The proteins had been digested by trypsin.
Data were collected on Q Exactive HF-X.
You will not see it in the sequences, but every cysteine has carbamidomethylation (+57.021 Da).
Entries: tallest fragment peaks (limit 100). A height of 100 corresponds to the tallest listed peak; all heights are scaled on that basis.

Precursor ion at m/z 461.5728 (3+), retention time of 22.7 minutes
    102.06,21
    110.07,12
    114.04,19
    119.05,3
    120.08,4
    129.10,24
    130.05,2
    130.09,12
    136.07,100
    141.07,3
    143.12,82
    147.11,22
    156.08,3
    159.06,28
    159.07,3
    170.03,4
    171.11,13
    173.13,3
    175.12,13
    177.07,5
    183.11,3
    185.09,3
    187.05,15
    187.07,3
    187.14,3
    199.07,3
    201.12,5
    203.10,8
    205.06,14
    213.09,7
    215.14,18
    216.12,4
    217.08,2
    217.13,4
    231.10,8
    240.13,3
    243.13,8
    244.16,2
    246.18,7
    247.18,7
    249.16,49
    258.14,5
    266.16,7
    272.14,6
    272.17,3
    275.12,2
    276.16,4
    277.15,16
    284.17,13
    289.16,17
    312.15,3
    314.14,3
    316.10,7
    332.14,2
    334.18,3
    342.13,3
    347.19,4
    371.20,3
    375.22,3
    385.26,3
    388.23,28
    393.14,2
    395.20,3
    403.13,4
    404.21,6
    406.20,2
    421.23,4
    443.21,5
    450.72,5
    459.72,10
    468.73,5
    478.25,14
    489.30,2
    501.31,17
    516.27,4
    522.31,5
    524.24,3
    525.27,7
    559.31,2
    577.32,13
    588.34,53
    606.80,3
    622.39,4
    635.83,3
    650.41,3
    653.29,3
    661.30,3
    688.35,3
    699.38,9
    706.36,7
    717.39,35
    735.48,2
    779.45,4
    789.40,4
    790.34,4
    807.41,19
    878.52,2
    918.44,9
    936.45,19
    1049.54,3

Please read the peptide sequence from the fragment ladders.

The precursor's neutral mass is 1381.697 Da, given m/z 461.5728 and charge 3+.

y fragments, read from the C-terminus, starting with one water and one proton (19.018):
y1 147.11: +128.09 = K
y2 284.17: +137.06 = H
y3 421.23: +137.06 = H
y4 478.25: +57.02 = G
y5 577.32: +99.07 = V
y6 706.36: +129.04 = E
y7 807.41: +101.05 = T
y8 936.45: +129.04 = E
y9 1049.54: +113.09 = L/I
Beyond the last y ion, up to the whole peptide (MH+): 333.16 = perhaps F + W (order unknown)

Here is the b series, read from the N-terminus and starting from a proton (1.007):
b2 171.11: +170.10 = perhaps A + V, or G + L/I (order unknown)
b3 334.18: +163.07 = Y

Reading, N- to C-terminus: [170.10]YLETEVGHHK (unresolved stretches are given as masses). Mass does not tell L from I, so L stands for either.

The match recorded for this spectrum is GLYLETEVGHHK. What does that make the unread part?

170.10 = GL (calculated 170.106)
Its calculated mass is 1381.699 Da, and the precursor gives 1381.697.

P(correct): 99%
Fragment annotation:
imm(E)	102.06
imm(H)	110.07
y1-H2O	129.10
y1-NH3	130.09
imm(Y)	136.07
a2	143.12
y1	147.11
b2	171.11
int. ET-CO	203.10
int. ET-H2O	213.09
int. LE-CO	215.14
int. ET	231.10
int. LE	243.13
int. LY-CO	249.16
y2-H2O	266.16
int. HH	275.12
int. LY	277.15
y2	284.17
y5++	289.16
int. GHH	332.14
b3	334.18
y7-H2O++	395.20
y7++	404.21
int. YLE	406.20
y3	421.23
y8-H2O++	459.72
y8++	468.73
y4	478.25
y9-H2O++	516.27
y9++	525.27
y5	577.32
y10++	606.80
y6-H2O	688.35
y6	706.36
y7-H2O	789.40
y7	807.41
y8-H2O	918.44
y8	936.45
y9	1049.54